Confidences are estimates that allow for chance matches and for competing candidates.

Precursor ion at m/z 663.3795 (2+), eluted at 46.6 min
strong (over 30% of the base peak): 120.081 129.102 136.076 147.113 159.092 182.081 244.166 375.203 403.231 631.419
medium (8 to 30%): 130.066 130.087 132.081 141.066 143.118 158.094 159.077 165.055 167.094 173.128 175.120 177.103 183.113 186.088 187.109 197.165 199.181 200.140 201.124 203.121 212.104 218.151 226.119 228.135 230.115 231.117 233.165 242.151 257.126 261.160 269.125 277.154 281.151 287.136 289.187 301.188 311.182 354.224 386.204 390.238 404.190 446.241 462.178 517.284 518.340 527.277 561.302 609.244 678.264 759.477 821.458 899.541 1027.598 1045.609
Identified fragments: y1 = 182.081; y2 = 281.151; b4 = 518.340; b5 = 631.419; b6 = 759.477; b9 = 1045.609; b8-H2O = 899.541; b9-H2O = 1027.598; Y immonium = 136.076
What it could be:
  KLYLIQGTQVY	0.99
Modified residues: none | Theoretical neutral mass: 1324.7391 Da | Stretches of unproven order: K1-L4, G7-Q9

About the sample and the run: Digestion was done with trypsin. The instrument was Q Exactive HF, and the fragmentation method was HCD.